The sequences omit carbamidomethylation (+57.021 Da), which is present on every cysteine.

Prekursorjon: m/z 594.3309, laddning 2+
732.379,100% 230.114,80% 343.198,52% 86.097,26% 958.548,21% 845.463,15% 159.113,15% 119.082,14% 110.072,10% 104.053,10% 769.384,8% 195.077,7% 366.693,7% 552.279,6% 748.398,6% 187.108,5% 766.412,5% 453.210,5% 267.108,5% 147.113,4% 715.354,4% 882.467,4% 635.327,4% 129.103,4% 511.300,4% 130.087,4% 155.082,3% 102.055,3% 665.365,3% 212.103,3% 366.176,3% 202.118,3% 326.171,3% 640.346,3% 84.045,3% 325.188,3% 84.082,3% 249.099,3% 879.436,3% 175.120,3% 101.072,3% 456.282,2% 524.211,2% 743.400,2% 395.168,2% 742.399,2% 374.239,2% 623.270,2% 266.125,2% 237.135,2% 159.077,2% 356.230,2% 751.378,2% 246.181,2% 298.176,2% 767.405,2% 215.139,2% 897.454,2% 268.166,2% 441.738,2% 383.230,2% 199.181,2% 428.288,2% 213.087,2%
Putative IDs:
- TQLLPGFANAR [confident]
Molecular formula: C53H86N16O15; Mass error: +1.2 ppm; Share of listed intensity explained: 66%; Bond coverage: 5 of 10; Protein's organism: Photorhabdus laumondii; Observed mass: 1186.647 Da
Peak labels:
m/z 84.05: imm Q-NH3
m/z 86.10: imm L/I
m/z 101.07: imm Q
m/z 155.08: internal-PG
m/z 175.12: y1+
m/z 202.12: a2+
m/z 212.10: b2-H2O+
m/z 213.09: b2-NH3+
m/z 230.11: b2+
m/z 268.17: internal-LPG
m/z 325.19: b3-H2O+
m/z 326.17: b3-NH3+
m/z 343.20: b3+
m/z 366.69: y7++
m/z 428.29: a4+
m/z 456.28: b4+
m/z 635.33: y6+
m/z 715.35: y7-NH3+
m/z 732.38: y7+
m/z 845.46: y8+
m/z 958.55: y9+
Likely also present: SVEHVLTMIEEHQVK [z=3] - y1+ 147.11, b2+ 187.11, y2+ 246.18, y3+ 374.24, b4+ 453.21, y4+ 511.30, b5+ 552.28, y5+ 640.35, b6+ 665.37, b7+ 766.41, y6+ 769.38, y7+ 882.47, b8+ 897.45

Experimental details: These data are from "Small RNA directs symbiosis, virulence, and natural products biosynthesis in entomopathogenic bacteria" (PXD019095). The sample is from Photorhabdus laumondii. Enzyme used for proteolysis: trypsin. The spectra were recorded on Q Exactive.